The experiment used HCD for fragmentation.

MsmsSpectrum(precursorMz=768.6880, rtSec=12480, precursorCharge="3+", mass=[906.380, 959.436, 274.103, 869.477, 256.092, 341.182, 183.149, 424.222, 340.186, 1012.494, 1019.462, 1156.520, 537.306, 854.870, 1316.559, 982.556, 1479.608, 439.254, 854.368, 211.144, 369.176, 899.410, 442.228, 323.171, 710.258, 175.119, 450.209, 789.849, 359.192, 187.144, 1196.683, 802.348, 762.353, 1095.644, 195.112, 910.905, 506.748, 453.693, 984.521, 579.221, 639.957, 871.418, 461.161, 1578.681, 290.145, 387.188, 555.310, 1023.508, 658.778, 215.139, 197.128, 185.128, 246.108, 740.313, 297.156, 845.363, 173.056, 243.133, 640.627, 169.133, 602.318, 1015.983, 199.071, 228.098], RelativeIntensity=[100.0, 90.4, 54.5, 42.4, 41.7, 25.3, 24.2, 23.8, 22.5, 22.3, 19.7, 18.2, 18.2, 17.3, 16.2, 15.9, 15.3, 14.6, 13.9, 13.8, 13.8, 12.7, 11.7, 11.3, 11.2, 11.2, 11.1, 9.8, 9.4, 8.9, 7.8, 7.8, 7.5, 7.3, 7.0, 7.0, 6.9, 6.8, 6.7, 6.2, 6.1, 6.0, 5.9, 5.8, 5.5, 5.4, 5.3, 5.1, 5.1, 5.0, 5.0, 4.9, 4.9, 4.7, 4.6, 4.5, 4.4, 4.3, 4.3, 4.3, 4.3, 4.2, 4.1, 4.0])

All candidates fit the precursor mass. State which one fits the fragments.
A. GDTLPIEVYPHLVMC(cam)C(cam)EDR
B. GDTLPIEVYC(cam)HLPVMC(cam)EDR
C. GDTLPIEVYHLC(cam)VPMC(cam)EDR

Chosen: B (GDTLPIEVYC(cam)HLPVMC(cam)EDR). b and y ions matched to peaks: 16 for A, 21 for B and 19 for C.

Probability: 99%
Ions assigned:
169.133  internal PV-CO
173.056  b2
175.119  y1
183.149  internal LP-CO
187.144  internal TL-CO
197.128  internal PV
211.144  internal LP
215.139  internal TL
243.133  internal IE
246.108  a3
256.092  b3-H2O
274.103  b3
290.145  y2
340.186  internal PIE
359.192  a4
369.176  b4-H2O
387.188  b4
439.254  internal PIEV
453.693  y7²⁺
461.161  internal YC(cam)H
579.221  y4
602.318  internal PIEVY
658.778  y10²⁺
710.258  y5
740.313  y11²⁺
762.353  internal PIEVYC(cam)
789.849  y12²⁺
845.363  y13-H2O²⁺
854.368  y13²⁺
854.870  y13²⁺ isotope
906.380  y7
910.905  y14²⁺
959.436  y15²⁺
1015.983  y16²⁺
1019.462  y8
1156.520  y9
1316.559  y10
1479.608  y11
1578.681  y12